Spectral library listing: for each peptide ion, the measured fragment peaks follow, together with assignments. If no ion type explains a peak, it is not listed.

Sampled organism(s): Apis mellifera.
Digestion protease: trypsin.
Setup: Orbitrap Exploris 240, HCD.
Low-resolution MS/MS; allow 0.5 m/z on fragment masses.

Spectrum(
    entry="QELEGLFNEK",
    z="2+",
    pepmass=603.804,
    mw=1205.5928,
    peaks={120.15: (100, "immonium F"), 147.18: (62, "y1+"), 230.17: (57, "a2+"), 240.14: (58, "b2-H2O+"), 258.17: (63, "b2+"), 276.18: (41, "y2+"), 353.24: (21, "b3-H2O+"), 354.18: (29, "b3-NH3+ or y6++"), 390.23: (41, "y3+"), 537.29: (30, "y4+"), 652.37: (21, "b6-H2O+"), 707.44: (39, "y6+")}
)
Est. probability: 99%

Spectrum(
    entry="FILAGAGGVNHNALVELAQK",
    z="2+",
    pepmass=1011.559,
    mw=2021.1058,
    peaks={147.20: (19, "y1+"), 233.23: (100, "a2+"), 257.21: (25, "y2-H2O+"), 258.21: (39, "y2-NH3+"), 261.20: (96, "b2+"), 275.23: (19, "y2+"), 329.25: (11, "y3-NH3+"), 346.30: (34, "y3+ or a3+"), 374.29: (29, "b3+"), 375.29: (9, "b3+ isotope"), 445.36: (6, "b4+"), 459.37: (24, "y4+"), 474.36: (7, "a5+"), 570.38: (6, "y5-H2O+"), 588.37: (19, "y5+"), 589.37: (7, "y5+ isotope"), 687.44: (11, "b8+ or y6+"), 871.53: (7, "y8+"), 985.67: (9, "y9+"), 986.67: (6, "y9+ isotope"), 1222.74: (9, "b13+"), 1223.62: (7, "b13+ isotope"), 1236.83: (8, "y11+"), 1237.74: (6, "y11+ isotope"), 1335.86: (12, "y12+ or b14+"), 1417.84: (6, "b15-NH3+"), 1434.87: (8, "b15+"), 1435.88: (7, "b15+ isotope"), 1449.97: (8, "y14+"), 1563.98: (8, "b16+"), 1577.99: (7, "y16+"), 1579.03: (8, "y16+ isotope")}
)
Est. probability: 99%